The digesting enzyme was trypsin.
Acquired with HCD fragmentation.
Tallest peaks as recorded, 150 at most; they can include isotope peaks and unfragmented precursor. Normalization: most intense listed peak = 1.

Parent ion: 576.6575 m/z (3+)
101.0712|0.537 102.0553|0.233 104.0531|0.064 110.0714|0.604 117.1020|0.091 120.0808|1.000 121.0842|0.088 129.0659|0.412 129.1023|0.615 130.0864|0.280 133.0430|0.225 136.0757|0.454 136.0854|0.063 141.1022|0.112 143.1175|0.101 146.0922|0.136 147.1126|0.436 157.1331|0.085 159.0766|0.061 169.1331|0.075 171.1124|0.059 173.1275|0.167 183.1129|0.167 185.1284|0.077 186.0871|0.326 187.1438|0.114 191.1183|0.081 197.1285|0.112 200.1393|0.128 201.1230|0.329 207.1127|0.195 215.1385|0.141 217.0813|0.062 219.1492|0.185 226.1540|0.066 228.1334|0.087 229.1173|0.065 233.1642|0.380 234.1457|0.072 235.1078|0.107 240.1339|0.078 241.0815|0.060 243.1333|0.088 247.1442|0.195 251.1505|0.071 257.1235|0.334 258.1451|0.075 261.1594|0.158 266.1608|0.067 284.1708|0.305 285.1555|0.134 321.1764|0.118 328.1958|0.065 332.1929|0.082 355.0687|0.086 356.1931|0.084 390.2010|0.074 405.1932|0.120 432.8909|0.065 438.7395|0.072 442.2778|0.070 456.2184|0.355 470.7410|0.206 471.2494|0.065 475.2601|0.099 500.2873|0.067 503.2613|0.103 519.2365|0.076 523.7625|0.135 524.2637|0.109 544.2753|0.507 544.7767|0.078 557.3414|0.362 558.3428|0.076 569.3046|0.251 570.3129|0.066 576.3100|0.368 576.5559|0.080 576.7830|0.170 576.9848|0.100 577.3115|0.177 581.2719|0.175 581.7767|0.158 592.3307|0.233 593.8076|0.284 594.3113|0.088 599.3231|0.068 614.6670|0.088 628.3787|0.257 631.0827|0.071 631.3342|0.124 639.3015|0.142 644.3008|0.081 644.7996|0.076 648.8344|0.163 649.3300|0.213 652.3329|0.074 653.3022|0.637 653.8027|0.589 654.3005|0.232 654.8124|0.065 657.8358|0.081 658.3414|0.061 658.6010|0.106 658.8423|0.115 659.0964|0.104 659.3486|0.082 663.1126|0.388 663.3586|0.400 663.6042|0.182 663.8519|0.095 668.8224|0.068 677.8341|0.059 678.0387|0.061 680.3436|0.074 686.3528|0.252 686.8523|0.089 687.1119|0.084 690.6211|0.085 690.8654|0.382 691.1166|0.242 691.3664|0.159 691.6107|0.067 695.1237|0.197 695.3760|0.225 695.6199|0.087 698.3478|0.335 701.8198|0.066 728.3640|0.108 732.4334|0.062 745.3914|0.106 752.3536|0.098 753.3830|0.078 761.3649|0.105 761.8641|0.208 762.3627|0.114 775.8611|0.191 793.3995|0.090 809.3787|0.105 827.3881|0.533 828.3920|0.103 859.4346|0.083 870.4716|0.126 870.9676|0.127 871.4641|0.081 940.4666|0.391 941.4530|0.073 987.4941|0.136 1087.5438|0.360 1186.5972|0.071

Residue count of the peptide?
A total of 15 residues.

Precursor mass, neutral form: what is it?
It comes to 1726.951 Da, via (m/z − 1.00728) × 3.

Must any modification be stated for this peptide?
Negative.

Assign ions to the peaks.
* 101.0712 = imm. Q
* 110.0714 = imm. H
* 120.0808 = imm. F
* 121.0842 = imm. F iso1
* 129.1023 = y1-H2O
* 130.0864 = y1-NH3
* 136.0757 = imm. Y
* 147.1126 = y1
* 207.1127 = a2
* 235.1078 = b2
* 258.1451 = y2-NH3
* 332.1929 = y3
* 356.1931 = LNQ internal
* 442.2778 = y4-H2O
* 519.2365 = b4
* 557.3414 = y5
* 558.3428 = y5 iso1
* 628.3787 = y6
* 987.4941 = b8

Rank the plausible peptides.
AYFHLLNQIAPKGQK
Probability: 99%